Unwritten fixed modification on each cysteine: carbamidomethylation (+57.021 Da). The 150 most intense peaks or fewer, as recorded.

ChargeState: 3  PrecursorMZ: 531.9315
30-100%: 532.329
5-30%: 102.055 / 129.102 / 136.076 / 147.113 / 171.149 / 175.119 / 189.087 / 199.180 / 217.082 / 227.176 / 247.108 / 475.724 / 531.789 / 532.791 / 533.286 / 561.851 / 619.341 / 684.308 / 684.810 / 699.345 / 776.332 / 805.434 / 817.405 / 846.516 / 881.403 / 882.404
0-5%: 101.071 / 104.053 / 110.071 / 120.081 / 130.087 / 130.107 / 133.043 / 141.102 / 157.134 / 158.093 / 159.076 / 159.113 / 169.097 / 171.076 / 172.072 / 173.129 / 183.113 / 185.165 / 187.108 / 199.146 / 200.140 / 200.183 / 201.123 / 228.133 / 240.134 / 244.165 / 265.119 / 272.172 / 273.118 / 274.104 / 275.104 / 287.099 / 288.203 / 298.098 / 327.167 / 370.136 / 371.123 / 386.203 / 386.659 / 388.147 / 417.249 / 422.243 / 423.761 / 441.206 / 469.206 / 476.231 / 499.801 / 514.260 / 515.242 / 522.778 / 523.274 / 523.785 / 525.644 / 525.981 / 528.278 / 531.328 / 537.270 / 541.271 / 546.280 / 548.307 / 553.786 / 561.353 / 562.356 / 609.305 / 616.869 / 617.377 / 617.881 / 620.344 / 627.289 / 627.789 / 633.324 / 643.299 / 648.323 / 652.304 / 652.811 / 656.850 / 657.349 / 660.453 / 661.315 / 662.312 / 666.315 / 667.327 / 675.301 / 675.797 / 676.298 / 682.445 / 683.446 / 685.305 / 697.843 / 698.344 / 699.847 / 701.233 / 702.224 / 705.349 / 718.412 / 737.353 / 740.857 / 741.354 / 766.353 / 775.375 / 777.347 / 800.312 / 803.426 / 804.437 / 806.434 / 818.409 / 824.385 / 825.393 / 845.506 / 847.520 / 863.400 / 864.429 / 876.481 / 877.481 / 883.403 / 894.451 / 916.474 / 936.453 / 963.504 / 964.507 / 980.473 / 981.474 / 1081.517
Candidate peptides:
#1 LLNGDTVGSAEDM[+15.9949]KK (99%)
Mods: oxidation on M13 | Elemental formula: C65H112N18O26S | Error: +0.7 ppm | Precursor neutral mass: 1592.773 Da
Marked peaks:
* 102.055 = imm. E
* 104.053 = imm. M
* 129.102 = y1-H2O
* 130.087 = y1-NH3
* 130.107 = y1-H2O 13C
* 147.113 = y1
* 199.180 = a2
* 200.183 = a2 13C
* 227.176 = b2
* 274.104 = int. GDT
* 287.099 = int. NGD
* 388.147 = int. NGDT
* 422.243 = y3
* 441.206 = y8++
* 537.270 = y4
* 541.271 = y10++
* 627.289 = y12++
* 627.789 = y12++ 13C
* 666.315 = y5
* 675.301 = y13-H2O++
* 675.797 = y13-NH3++
* 676.298 = y13-NH3++ 13C
* 684.308 = y13++
* 684.810 = y13++ 13C
* 737.353 = y6
* 740.857 = y14++
* 741.354 = y14++ 13C
* 817.405 = y8-CH4SO
* 818.409 = y8-CH4SO 13C
* 824.385 = y7
* 825.393 = y7 13C
* 863.400 = y8-H2O
* 881.403 = y8
* 882.404 = y8 13C
* 883.403 = y8 13C2
* 916.474 = y9-CH4SO
* 980.473 = y9
* 981.474 = y9 13C
* 1081.517 = y10

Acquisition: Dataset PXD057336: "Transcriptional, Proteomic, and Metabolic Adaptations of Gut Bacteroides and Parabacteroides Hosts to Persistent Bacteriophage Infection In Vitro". Cleaved with trypsin. Tandem mass spectra were obtained on Orbitrap Exploris 480 by means of HCD fragmentation.